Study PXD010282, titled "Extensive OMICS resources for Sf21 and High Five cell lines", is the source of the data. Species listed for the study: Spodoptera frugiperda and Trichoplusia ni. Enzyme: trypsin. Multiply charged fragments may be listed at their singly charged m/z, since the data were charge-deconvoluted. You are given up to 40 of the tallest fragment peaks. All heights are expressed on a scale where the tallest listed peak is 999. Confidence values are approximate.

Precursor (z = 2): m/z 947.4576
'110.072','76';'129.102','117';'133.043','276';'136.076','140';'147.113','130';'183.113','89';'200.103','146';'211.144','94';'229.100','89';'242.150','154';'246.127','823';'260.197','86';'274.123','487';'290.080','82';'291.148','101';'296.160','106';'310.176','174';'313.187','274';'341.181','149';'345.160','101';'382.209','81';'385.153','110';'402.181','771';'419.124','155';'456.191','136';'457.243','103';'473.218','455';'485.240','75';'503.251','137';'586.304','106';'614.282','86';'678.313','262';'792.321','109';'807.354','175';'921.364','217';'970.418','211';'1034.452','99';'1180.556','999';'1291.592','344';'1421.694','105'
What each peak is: y1+ +K 147.11; y2+ +L 260.20; y5+ +C[+57.0215]EE 678.31; y6+ +E 807.35; y7+ +Y 970.42; y9+ +PL 1180.56; y11+ +LQ 1421.69; b2+ +C[+57.0215]L 274.12; b3+ +Q 402.18; b4+ +A 473.22; b5+ +L 586.30; y1-H2O+ 129.10; y10-NH3+ 1291.59; b3-NH3+ 385.15; b4-NH3+ 456.19; a1+ 133.04; a2+ 246.13; internal QA 200.10; internal PL 211.14; internal LQ 242.15; internal EC[+57.0215] 290.08; internal LQA 313.19; internal EC[+57.0215]E 419.12; internal PLYE 503.25; internal PLYEC[+57.0215]E 792.32; imm Y 136.08
Sequences that fit:
  C[+57.0215]LQALQPLYEC[+57.0215]EELK (prob. 0.99)
Theoretical neutral mass: 1892.9012 Da | Precursor mass error: -0.3 ppm | Backbone bonds with an ion: 10 of 14 | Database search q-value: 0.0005